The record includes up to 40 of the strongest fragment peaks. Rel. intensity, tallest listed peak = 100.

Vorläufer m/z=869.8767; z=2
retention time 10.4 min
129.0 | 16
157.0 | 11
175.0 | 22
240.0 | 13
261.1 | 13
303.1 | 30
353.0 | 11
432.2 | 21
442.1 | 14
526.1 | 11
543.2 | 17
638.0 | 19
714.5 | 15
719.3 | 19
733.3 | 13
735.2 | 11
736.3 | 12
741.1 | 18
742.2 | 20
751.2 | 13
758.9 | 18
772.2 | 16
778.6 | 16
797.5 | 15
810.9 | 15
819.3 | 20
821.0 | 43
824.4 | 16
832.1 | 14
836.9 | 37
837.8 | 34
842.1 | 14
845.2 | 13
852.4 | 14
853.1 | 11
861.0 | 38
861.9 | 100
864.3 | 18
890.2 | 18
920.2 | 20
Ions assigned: a1 (129.0); y1-H2O (157.0); y1 (175.0); y2 (303.1); y3 (432.2); b4 (543.2); b6 (819.3); precursor-H2O^2+ (861.0); y7 (920.2)
Putative peptide: RQEEFEAQC[Carbamidomethyl]EEQR (very strong, 99%)
Modified residues: carbamidomethylation on C9 | Mass error: +0.7 ppm | Explained intensity: 24% | Cleavages seen: 5 of 12 | Protein match: LD41464p (Dmel\CG17002, Q7JQT8) | Position in protein: 40-52 | Neutral mass: 1737.739 Da

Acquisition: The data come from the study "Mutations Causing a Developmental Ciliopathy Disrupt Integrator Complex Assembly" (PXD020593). Species in the dataset: Drosophila melanogaster and Homo sapiens. Recorded for this sample: strain: S2. For digestion, trypsin was used. Analysis was carried out on Orbitrap Fusion. Expect fragment mass errors of up to 0.5 m/z.